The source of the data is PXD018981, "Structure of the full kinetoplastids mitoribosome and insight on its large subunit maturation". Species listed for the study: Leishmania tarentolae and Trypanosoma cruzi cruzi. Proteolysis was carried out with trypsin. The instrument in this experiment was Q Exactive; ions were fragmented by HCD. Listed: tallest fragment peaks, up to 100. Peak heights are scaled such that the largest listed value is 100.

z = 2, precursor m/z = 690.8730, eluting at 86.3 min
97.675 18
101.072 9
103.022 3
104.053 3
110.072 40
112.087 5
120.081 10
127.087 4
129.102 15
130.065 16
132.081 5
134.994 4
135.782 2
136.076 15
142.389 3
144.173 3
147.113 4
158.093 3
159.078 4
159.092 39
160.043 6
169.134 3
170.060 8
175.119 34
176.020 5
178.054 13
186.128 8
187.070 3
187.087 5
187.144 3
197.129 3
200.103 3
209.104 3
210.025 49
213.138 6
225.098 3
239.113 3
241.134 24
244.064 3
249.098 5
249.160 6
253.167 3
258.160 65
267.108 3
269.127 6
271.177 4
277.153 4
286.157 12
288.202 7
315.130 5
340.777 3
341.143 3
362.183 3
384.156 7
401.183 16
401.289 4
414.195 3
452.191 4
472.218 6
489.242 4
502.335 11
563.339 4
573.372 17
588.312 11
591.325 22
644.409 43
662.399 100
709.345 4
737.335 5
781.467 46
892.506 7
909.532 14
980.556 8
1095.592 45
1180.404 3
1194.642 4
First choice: WVDAQHAATILR (high, 99%)
PTMs: none
Mass error: +0.3 ppm
Matched intensity: 52%
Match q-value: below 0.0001
Observed mass: 1379.731 Da
Residues whose order the peaks leave open: none
Fragment assignments: y1 = 175.12, y2 = 288.20, y3 = 401.29, y4 = 502.34, y5 = 573.37, y6 = 644.41, y7 = 781.47, y8 = 909.53, y9 = 980.56, y10 = 1095.59, y11 = 1194.64, b2 = 286.16, b3 = 401.18, b4 = 472.22, b6 = 737.34, y1-NH3 = 158.09, y2-NH3 = 271.18, y8-NH3 = 892.51, a2 = 258.16, a6 = 709.35, int(DA-CO) = 159.08, int(DA) = 187.07, int(AQ) = 200.10, int(HA) = 209.10, int(DAQ) = 315.13, int(VDAQ) = 414.20, int(DAQH) = 452.19, imm. Q = 101.07, imm. H = 110.07, imm. R-NH3 = 112.09, imm. W = 159.09